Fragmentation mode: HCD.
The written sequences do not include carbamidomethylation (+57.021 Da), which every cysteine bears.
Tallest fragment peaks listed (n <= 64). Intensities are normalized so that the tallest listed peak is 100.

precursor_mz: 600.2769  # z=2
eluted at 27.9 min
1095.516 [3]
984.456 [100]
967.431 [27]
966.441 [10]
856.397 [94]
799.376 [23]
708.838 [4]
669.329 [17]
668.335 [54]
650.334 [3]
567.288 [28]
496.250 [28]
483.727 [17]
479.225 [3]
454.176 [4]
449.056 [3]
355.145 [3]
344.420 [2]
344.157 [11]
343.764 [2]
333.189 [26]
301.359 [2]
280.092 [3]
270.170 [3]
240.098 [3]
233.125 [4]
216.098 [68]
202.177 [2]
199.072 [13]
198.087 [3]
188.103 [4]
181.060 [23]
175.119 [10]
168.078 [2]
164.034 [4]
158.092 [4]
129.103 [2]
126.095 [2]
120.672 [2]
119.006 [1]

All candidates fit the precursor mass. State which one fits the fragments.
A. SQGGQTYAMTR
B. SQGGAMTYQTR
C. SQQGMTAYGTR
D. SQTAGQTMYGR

C
b and y ions matched to peaks: 3 for A, 6 for B, 10 for C and 3 for D.

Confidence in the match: almost certain, 99%
Fragment assignments: {"y1-NH3": 158.092, "y1": 175.119, "a2": 188.103, "b2-H2O": 198.087, "b2-NH3": 199.072, "b2": 216.098, "y3": 333.189, "b3": 344.157, "y4-NH3": 479.225, "y9-H2O++": 483.727, "y4": 496.250, "y5": 567.288, "y6": 668.335, "y7": 799.376, "y8": 856.397, "y9-H2O": 966.441, "y9-NH3": 967.431, "y9": 984.456}